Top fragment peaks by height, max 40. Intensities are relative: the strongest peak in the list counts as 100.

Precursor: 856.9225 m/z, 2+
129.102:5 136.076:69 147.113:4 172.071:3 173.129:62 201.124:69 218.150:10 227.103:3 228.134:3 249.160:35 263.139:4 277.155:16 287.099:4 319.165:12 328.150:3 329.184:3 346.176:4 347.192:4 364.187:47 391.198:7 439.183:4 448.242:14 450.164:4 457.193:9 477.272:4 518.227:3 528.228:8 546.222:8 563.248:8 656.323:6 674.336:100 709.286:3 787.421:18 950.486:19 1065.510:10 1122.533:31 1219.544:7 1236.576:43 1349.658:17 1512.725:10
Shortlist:
1) TVYLNGDYLPETEAK 0.99
Modifications: none | Elemental formula: C77H117N17O27 | Precursor mass error: -0.0 ppm | Matched intensity: 95% | Bonds covered: 12 of 14 | Protein's organism: Paracoccus denitrificans | Neutral mass: 1711.830 Da | Stretches of unproven order: T1-V2, P10-E11
Ions assigned: 129.102 y1-H2O, 136.076 imm Y, 147.113 y1, 172.071 NG internal, 173.129 a2, 201.124 b2, 218.150 y2, 227.103 PE internal, 228.134 LN internal, 249.160 YL-CO internal, 263.139 VY internal, 277.155 YL internal, 287.099 NGD internal, 328.150 PET internal, 329.184 y3-H2O, 346.176 b3-H2O, 347.192 y3, 364.187 b3, 391.198 YLN internal, 448.242 y4, 450.164 NGDY internal, 457.193 PETE internal, 477.272 b4, 528.228 PETEA internal, 656.323 y6-H2O, 674.336 y6, 787.421 y7, 950.486 y8, 1065.510 y9, 1122.533 y10, 1219.544 y11-NH3, 1236.576 y11, 1349.658 y12, 1512.725 y13

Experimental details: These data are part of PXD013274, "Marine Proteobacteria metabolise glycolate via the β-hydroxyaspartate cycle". Biological source: Paracoccus denitrificans PD1222. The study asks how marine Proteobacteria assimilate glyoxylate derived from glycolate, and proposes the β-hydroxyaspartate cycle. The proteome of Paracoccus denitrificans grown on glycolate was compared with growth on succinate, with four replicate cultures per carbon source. Sample details: strain: PD1222; material: cells; time: mid-exponential phase; extract: SDS lysate, tryptic peptides (SP3). Digest: trypsin. The instrument was Q Exactive.